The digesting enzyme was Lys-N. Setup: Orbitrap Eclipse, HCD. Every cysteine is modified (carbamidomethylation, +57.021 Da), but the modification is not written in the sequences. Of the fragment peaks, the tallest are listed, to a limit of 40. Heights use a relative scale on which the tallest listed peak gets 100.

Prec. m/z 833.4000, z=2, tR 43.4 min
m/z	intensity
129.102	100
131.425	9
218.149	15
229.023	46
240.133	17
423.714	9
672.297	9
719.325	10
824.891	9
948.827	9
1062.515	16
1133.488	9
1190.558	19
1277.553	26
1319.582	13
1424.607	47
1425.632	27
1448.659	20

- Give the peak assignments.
  y13 (1424.607), y12 (1277.553), b13 (1448.659), b11 (1190.558), b10 (1062.515), y2 (218.149), y6 (719.325), y10 (1133.488), precursor-NH3^2 (824.891)

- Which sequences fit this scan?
  KIFSGGEDLDQEEKA, firm